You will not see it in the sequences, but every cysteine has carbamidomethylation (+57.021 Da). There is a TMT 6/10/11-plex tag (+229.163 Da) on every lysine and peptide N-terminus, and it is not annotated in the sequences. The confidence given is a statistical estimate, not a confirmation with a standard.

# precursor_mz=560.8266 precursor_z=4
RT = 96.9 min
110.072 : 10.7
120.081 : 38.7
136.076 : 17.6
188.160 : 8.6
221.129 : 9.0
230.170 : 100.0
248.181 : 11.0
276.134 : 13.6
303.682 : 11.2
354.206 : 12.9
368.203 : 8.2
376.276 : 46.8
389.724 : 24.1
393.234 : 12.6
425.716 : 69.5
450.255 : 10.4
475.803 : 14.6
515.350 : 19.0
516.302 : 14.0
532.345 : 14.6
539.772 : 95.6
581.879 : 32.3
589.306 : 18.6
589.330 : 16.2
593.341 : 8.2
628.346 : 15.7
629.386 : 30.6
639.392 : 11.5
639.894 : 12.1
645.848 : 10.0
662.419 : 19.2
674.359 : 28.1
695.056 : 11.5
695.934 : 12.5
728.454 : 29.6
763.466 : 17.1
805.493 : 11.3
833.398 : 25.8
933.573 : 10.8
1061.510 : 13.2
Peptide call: YGREDLDVLGLTFRK
Chance of being right: 99%
Other candidates: none
Calculated monoisotopic mass: 2239.2730 Da
Matched intensity: 76%
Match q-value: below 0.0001
Protein: Beta-arrestin-1 (ARRB1, P49407)
Taxon: Homo sapiens
Observed mass: 2239.277 Da
Order not fixed by the main ion series: L11-R14
Peak labels: 230.170 whole tag | 539.772 b7^2 | 425.716 b5^2 | 376.276 y1 | 120.081 Imm-F | 581.879 y8^2 | 674.359 b10^2 | 833.398 b5-17 | 662.419 y3-17 | 515.350 y2-17 | 589.306 b8^2 | 136.076 Imm-Y | 763.466 y4-17 | 589.330 b3-17 | 532.345 y7^2 | 475.803 y6^2 | 1061.510 b7-17 | 393.234 b1 | 695.934 y10^2 | 639.894 y9^2 iso1 | 639.392 y9^2 | 303.682 b3^2 | 933.573 y6-17 | 450.255 b2 | 645.848 b9^2 | 368.203 b4^2

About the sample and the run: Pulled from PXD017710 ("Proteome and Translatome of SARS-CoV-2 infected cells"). Sample origin: Homo sapiens. Proteolysis was carried out with trypsin. Peptides were fragmented with HCD and the spectra were recorded on Q Exactive HF.